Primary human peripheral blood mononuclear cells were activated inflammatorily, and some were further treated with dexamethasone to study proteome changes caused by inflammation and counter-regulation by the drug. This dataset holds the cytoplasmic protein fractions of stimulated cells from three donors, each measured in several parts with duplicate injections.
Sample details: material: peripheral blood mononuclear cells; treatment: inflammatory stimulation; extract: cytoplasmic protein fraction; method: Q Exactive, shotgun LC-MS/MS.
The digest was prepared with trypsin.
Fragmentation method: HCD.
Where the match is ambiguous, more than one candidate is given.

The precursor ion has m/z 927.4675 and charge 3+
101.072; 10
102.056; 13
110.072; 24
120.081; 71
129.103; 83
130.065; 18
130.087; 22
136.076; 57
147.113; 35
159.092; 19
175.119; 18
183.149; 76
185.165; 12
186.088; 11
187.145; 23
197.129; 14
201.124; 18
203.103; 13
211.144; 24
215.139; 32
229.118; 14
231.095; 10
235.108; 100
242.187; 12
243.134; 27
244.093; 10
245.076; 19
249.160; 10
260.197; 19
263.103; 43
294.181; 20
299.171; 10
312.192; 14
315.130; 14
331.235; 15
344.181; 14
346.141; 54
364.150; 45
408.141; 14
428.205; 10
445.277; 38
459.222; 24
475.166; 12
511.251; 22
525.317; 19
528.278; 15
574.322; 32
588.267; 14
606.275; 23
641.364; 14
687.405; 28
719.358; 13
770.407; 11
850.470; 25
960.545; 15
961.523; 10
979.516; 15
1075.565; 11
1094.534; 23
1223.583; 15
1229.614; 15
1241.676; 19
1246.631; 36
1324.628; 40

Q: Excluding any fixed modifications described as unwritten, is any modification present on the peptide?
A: No, none.

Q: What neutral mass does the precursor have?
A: The value is 2779.381 Da, the product of (m/z − 1.00728) and 3.

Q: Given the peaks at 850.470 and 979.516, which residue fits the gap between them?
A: Measured gap 129.046 versus residue mass 129.043: a match to glutamate (E).

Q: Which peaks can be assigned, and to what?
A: Imm-E 102.056, Imm-F 120.081, y1-H2O 129.103, y1-NH3 130.087, Imm-Y 136.076, y1 147.113, internal PI-CO 183.149, internal NA 186.088, internal TL-CO 187.145, internal TL-H2O 197.129, internal LD-CO 201.124, internal PI 211.144, internal TL 215.139, internal LD 229.118, a2 235.108, y2-H2O 242.187, internal LE 243.134, internal EN 244.093, internal ED 245.076, y2 260.197, b2 263.103, internal PIT-H2O 294.181, internal NAL 299.171, internal PIT 312.192, internal ENA 315.130, y3 331.235, internal TLE 344.181, b3-H2O 346.141, b3 364.150, internal DEY 408.141, y4 445.277, b4-H2O 459.222, internal TEDE 475.166, y5 574.322, b5-H2O 588.267, b5 606.275, y6 687.405, b6 719.358, b14-H2O++ 770.407, y7 850.470, b8 960.545, y8 979.516, b9 1075.565, y9 1094.534, y10 1223.583, b11-NH3 1229.614, b11 1246.631, y11 1324.628

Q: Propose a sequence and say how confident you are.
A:
- DFTLELKLDGNPITEDEYLENALK: 99%

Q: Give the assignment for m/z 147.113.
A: m/z 147.113 is identified as y1, representing the last residue (K), charge 1+.